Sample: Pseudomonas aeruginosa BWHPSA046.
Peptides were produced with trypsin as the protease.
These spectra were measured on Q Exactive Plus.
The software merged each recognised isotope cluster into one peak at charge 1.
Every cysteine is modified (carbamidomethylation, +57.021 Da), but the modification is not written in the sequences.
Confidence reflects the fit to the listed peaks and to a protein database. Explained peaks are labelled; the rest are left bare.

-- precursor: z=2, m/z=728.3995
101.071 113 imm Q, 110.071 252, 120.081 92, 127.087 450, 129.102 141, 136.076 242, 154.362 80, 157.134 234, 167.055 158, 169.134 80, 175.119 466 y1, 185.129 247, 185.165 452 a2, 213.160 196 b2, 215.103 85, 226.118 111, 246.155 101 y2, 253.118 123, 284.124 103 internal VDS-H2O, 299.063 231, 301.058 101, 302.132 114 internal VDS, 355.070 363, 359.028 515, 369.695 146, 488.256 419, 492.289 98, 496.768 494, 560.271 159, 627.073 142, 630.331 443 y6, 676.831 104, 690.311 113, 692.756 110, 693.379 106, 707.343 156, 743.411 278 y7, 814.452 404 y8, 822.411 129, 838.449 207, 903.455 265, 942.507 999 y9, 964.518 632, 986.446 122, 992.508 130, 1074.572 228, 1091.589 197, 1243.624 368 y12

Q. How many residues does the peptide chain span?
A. Its length is 14 residues.

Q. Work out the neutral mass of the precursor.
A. 1454.784 Da, found by subtracting 1.00728 from the m/z and multiplying the difference by 2.

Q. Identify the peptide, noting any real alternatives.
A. LVDSVQALQQAGAR
Match confidence: near certain, 99%